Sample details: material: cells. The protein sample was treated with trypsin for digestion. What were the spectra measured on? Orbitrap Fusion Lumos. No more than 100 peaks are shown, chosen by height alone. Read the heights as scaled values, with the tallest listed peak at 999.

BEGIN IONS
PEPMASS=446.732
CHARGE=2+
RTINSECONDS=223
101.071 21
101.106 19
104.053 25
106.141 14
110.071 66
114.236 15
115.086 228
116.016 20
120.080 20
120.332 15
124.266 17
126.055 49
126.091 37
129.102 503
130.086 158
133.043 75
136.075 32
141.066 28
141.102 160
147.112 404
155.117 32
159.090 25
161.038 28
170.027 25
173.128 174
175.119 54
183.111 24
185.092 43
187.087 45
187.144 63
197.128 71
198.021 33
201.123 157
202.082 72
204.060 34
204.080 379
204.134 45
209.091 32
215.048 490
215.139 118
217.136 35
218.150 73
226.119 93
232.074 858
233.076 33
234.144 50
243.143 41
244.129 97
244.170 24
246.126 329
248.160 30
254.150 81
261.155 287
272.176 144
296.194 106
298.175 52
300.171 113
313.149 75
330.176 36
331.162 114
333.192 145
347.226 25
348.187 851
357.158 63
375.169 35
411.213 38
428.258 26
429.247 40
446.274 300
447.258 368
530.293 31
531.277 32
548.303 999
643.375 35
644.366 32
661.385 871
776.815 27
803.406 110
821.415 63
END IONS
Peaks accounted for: y1 (147.112), y2 (261.155), y3 (348.187), y5 (548.303), y6 (661.385), y7 (821.415), y7++ (411.213), b2 (232.074), y1-H2O (129.102), y1-NH3 (130.086), y2-H2O (243.143), y2-NH3 (244.129), y3-H2O (330.176), y3-NH3 (331.162), y4-H2O (429.247), y5-H2O (530.293), y5-NH3 (531.277), y6-H2O (643.375), y6-NH3 (644.366), y7-H2O (803.406), a2 (204.080), int(TV-CO) (173.128), int(TV-H2O) (183.111), int(IT-CO) (187.144), int(IT-H2O) (197.128), int(TV) (201.123), int(SN) (202.082), int(IT) (215.139), int(C(cam)IT-H2O) (357.158), int(C(cam)IT) (375.169), immonium K (101.106), immonium C(cam) (133.043), b2 isotope (233.076)
Call: AC(cam)ITVSNK
ID confidence: almost certain, 99%
Not ruled out: none close
Mods: carbamidomethylation on C2
Matched intensity: 65%
Bond coverage: 6 of 7
Observed mass: 891.449 Da
Order taken from the database: T4-V5